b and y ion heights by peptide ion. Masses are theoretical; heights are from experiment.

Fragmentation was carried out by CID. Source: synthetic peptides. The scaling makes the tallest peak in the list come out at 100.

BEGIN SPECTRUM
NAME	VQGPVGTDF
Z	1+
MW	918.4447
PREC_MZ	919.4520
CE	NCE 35
m/z, height, annotation
382.1609, 1, y3
439.1823, 2, y4
481.2769, 11, b5
538.2507, 5, y5
635.3035, 19, y6
639.3461, 8, b7
692.3250, 100, y7
754.3730, 22, b8
820.3835, 3, y8
END SPECTRUM

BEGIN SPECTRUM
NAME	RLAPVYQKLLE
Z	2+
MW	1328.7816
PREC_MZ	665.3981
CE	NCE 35
m/z, height, annotation
261.1445, 2, y2
270.1924, 2, b2
341.2296, 15, b3
374.2286, 2, y3
438.2823, 2, b4
478.7874, 4, b8 2+
502.3235, 7, y4
535.3295, 100, b9 2+
537.3508, 31, b5
591.8715, 72, b10 2+
630.3821, 3, y5
700.4141, 24, b6
793.4454, 3, y6
828.4727, 51, b7
956.5676, 33, b8
989.5666, 5, y8
1060.6038, 1, y9
1069.6517, 7, b9
1173.6877, 1, y10
END SPECTRUM

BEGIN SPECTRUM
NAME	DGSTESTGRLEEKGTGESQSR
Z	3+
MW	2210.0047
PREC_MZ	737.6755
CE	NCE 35
m/z, height, annotation
262.1510, 1, y2
390.2096, 1, y3
475.2385, 11, y9 2+
477.2416, 19, y4
490.1780, 2, b5
539.7598, 20, y10 2+
604.2811, 2, y11 2+
606.2842, 7, y5
631.7784, 2, b12 2+
660.8231, 6, y12 2+
663.3057, 34, y6
678.2577, 6, b7
695.8259, 5, b13 2+
724.3366, 11, b14 2+
764.3533, 23, y7
767.3844, 19, y14 2+
774.8605, 6, b15 2+
803.3712, 12, b16 2+
817.9083, 25, y15 2+
821.3748, 100, y8
861.4243, 77, y16 2+
867.8925, 5, b17 2+
891.3802, 6, b9
925.9456, 24, y17 2+
949.4697, 10, y9
975.4378, 2, b19 2+
976.4694, 31, y18 2+
1004.4644, 7, b10
1018.9538, 5, b20 2+
1019.9854, 6, y19 2+
1078.5123, 5, y10
1133.5070, 25, b11
1262.5496, 19, b12
1390.6445, 2, b13
END SPECTRUM

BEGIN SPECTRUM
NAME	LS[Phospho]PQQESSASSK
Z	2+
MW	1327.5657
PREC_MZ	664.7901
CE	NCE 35
m/z, height, annotation
234.1448, 3, y2
281.0897, 12, b2
321.1768, 8, y3
392.2140, 6, y4
476.2225, 1, y9 2+
479.2460, 8, y5
506.2010, 4, b4
524.7489, 100, y10 2+
566.2780, 22, y6
608.2481, 4, y11 2+
634.2596, 15, b5
695.3206, 22, y7
763.3022, 3, b6
823.3792, 14, y8
951.4378, 8, y9
1008.4034, 1, b9
1048.4906, 29, y10
1182.4674, 1, b11
END SPECTRUM

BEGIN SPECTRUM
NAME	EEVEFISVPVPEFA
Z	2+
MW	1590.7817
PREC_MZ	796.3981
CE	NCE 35
m/z, height, annotation
237.1234, 1, y2
259.0925, 1, b2
358.1609, 1, b3
366.1660, 2, y3
463.2187, 33, y4
487.2035, 3, b4
562.2871, 1, y5
634.2719, 10, b5
659.3399, 100, y6
747.3560, 57, b6
758.4083, 29, y7
834.3880, 14, b7
845.4404, 65, y8
933.4564, 56, b8
958.5244, 11, y9
1030.5092, 2, b9
1105.5928, 7, y10
1129.5775, 20, b10
1234.6354, 1, y11
1355.6730, 4, b12
END SPECTRUM

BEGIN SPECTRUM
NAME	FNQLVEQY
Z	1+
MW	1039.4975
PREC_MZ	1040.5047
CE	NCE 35
m/z, height, annotation
310.1397, 1, y2
390.1772, 10, b3
439.1823, 3, y3
503.2613, 21, b4
538.2507, 7, y4
602.3297, 67, b5
651.3348, 10, y5
731.3723, 47, b6
779.3934, 14, y6
859.4308, 100, b7
893.4363, 1, y7
END SPECTRUM

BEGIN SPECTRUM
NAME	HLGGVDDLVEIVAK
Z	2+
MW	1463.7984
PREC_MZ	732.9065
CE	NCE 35
m/z, height, annotation
218.1499, 3, y2
251.1503, 24, b2
308.1717, 1, b3
317.2183, 5, y3
365.1932, 2, b4
404.2034, 2, b8 2+
430.3024, 7, y4
453.7376, 4, b9 2+
464.2616, 7, b5
518.2589, 9, b10 2+
559.3450, 6, y5
574.8010, 6, b11 2+
579.2885, 7, b6
624.3351, 2, b12 2+
658.4134, 6, y6
659.8537, 4, b13 2+
664.3770, 9, y13 2+
694.3155, 10, b7
771.4974, 11, y7
807.3995, 9, b8
886.5244, 13, y8
906.4680, 10, b9
1001.5513, 17, y9
1035.5105, 27, b10
1100.6198, 3, y10
1148.5946, 14, b11
1157.6412, 13, y11
1214.6627, 100, y12
1247.6631, 12, b12
1318.7002, 8, b13
1327.7467, 12, y13
END SPECTRUM